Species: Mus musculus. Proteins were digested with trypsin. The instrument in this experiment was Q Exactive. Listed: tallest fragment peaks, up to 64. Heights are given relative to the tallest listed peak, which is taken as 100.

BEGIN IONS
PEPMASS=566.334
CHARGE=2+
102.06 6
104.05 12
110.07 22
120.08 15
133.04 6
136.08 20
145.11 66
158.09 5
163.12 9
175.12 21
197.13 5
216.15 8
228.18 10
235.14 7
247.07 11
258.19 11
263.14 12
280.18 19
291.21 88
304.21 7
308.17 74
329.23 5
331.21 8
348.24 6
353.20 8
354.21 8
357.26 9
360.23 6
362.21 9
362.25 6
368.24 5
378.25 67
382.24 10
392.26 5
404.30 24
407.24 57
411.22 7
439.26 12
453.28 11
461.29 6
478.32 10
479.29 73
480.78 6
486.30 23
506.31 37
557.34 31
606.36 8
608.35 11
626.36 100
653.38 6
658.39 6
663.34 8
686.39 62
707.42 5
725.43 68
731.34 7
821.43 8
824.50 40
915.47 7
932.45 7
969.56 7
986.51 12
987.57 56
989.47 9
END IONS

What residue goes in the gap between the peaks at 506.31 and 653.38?
A difference of 147.07 is observed; it matches phenylalanine (F), residue mass 147.07.

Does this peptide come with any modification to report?
Modified: yes (an iTRAQ 4-plex tag on the N-terminus and an iTRAQ 4-plex tag on K7).

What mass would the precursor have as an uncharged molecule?
Applying (m/z − 1.00728) × 2 yields 1130.653 Da.

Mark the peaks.
291.21 [y1]; 378.25 [y2]; 479.29 [y3]; 626.36 [y4]; 725.43 [y5]; 824.50 [y6]; 308.17 [b1]; 407.24 [b2]; 506.31 [b3]; 653.38 [b4]; 360.23 [y2-H2O]; 461.29 [y3-H2O]; 608.35 [y4-H2O]; 707.42 [y5-H2O]; 280.18 [a1]; 478.32 [a3]; 120.08 [immonium F]; 136.08 [immonium Y]; 145.11 [whole tag]

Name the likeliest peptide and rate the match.
(+144.10)-YVVFTSK(+144.10) - very high

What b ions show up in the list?
b1, b2, b3 and b4.

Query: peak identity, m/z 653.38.
m/z 653.38 is identified as b4, representing the first 4 residues (YVVF), charge 1+.